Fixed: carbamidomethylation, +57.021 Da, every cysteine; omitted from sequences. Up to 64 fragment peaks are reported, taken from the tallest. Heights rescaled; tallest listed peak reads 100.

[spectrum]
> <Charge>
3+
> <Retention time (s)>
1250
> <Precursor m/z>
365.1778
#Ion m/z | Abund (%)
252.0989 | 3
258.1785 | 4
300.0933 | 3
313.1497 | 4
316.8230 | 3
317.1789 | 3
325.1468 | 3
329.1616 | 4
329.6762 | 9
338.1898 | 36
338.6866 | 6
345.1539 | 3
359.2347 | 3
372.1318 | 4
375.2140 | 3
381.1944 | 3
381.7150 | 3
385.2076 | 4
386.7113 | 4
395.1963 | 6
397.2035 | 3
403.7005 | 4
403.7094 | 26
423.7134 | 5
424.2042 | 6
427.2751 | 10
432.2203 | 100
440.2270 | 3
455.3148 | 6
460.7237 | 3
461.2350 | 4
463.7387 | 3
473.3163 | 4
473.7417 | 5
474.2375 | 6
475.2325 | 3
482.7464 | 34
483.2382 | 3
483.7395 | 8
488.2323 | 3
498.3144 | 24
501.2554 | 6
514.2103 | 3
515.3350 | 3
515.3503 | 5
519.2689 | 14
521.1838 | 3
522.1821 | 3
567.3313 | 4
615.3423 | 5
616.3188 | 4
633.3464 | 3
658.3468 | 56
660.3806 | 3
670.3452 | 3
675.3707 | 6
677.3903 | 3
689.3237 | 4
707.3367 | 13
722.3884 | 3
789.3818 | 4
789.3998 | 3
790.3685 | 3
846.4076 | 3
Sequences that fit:
1) ETGMCALRR, 99%
Modifications: only the fixed ones
Formula: C42H76N16O14S2
Calculated monoisotopic mass: 1092.5168 Da
Matched intensity: 60%
Bonds covered: 4 of 8
Protein match: VCP-like ATPase (NEF87_004010, A0ABY6HW16)
Location: 407-415
Neutral mass: 1092.512 Da
Residues whose order the peaks leave open: C5-R9
Peak assignments: 329.6762 [y5-NH3++] | 338.1898 [y5++] | 395.1963 [y6-NH3++] | 403.7094 [y6++] | 427.2751 [y3-NH3] | 432.2203 [y7++] | 473.7417 [y8-H2O++] | 482.7464 [y8++] | 498.3144 [y4-NH3] | 658.3468 [y5-NH3] | 675.3707 [y5] | 789.3818 [y6-NH3] | 846.4076 [y7-NH3]

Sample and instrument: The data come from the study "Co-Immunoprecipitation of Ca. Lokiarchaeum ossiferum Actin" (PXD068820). Organism of origin: Candidatus Lokiarchaeum ossiferum. Sample details: material: formaldehyde-crosslinked cell lysate; treatment: anti-Lokiactin antibody pull-down; extract: immunoprecipitation, on-bead digest. The enzyme used for digestion was trypsin. Instrument: timsTOF HT.